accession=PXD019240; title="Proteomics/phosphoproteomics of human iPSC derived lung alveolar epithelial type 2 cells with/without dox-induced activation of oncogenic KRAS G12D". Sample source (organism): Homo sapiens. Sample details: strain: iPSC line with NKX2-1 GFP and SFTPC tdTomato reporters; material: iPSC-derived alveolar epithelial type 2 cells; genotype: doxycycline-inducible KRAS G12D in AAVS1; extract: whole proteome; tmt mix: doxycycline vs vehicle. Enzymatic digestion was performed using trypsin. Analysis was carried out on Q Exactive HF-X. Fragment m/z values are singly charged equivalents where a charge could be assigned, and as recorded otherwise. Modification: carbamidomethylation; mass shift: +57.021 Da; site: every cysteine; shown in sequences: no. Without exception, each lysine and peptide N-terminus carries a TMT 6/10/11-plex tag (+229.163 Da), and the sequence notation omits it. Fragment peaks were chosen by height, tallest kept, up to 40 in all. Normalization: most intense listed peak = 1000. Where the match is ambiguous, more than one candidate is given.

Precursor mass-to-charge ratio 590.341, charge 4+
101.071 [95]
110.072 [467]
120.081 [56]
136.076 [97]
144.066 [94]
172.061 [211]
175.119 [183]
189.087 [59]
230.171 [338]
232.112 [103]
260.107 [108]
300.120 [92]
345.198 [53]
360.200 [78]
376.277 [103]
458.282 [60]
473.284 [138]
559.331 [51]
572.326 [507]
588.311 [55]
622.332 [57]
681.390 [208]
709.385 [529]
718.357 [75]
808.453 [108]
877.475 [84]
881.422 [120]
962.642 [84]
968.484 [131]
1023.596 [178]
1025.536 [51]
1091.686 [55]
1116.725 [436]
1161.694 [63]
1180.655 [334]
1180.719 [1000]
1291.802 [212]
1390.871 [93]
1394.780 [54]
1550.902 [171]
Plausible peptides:
1) DLNHVCVISETGKAK 99%
Modifications: only the fixed ones
Molecular formula: C94[13C]12H179N24[15N]3O30S
Calculated mass: 2357.3346 Da
Intensity explained: 49%
Bonds covered: 10 of 14
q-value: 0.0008
Source protein: Hypoxanthine-guanine phosphoribosyltransferase (HPRT1, P00492)
Location: 201-215
Protein's organism: Homo sapiens
Observed mass: 2357.335 Da
Stretches of unproven order: I8-S9, T11-A14
Peak assignments:
- 110.072: immonium H
- 230.171: whole tag
- 232.112: int VC-28
- 260.107: int VC
- 345.198: b1
- 376.277: y1
- 458.282: b2
- 572.326: b3
- 681.390: a4
- 709.385: b4
- 808.453: b5
- 962.642: y5
- 968.484: b6
- 1091.686: y6
- 1161.694: y7-17
- 1291.802: y8
- 1390.871: y9
- 1550.902: y10